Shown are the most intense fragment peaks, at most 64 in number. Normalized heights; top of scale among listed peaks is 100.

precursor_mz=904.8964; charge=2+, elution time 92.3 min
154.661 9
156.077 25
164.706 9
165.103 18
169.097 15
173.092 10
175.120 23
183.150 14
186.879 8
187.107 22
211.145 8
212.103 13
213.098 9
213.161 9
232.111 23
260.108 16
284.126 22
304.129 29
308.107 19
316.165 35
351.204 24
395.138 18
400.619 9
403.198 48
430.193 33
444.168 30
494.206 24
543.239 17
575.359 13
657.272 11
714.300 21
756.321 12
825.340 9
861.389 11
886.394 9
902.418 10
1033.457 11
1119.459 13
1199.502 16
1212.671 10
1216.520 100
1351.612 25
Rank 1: VSFC(cam)VPSGNFGNVC(cam)AGH
Est. probability: 0.99
Modifications: carbamidomethylation on C4 and carbamidomethylation on C14 | Formula: C77H113N23O24S2 | Mass error: +0.7 ppm | Matched intensity: 51% | Bond coverage: 10 of 16 | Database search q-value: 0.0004 | Protein match: Threonine synthase (thrC, Q1LLY2) | Organism: Cupriavidus metallidurans | Observed mass: 1807.778 Da | Specificity: one end was not made by the enzyme
Peaks accounted for:
154.661 9 none
156.077 25 y1
164.706 9 none
165.103 18 none
169.097 15 b2-H2O
173.092 10 none
175.120 23 none
183.150 14 none
186.879 8 none
187.107 22 b2
211.145 8 none
212.103 13 none
213.098 9 y2
213.161 9 none
232.111 23 int. C(cam)V-CO
260.108 16 int. C(cam)V
284.126 22 none
304.129 29 none
308.107 19 int. FC(cam)
316.165 35 b3-H2O
351.204 24 none
395.138 18 int. SFC(cam)
400.619 9 none
403.198 48 none
430.193 33 none
444.168 30 y4
494.206 24 b4
543.239 17 y5
575.359 13 none
657.272 11 y6
714.300 21 y7
756.321 12 none
825.340 9 none
861.389 11 none
886.394 9 none
902.418 10 none
1033.457 11 none
1119.459 13 y11
1199.502 16 y12-NH3
1212.671 10 none
1216.520 100 y12
1351.612 25 none

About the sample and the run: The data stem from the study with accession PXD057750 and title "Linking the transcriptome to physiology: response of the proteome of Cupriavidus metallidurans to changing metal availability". The sample was obtained from Cupriavidus metallidurans CH34. Conditions of this sample: medium: Tris-buffered mineral salt medium with sodium gluconate. Proteolytic enzyme: trypsin. Acquisition: HCD on Orbitrap Exploris 480.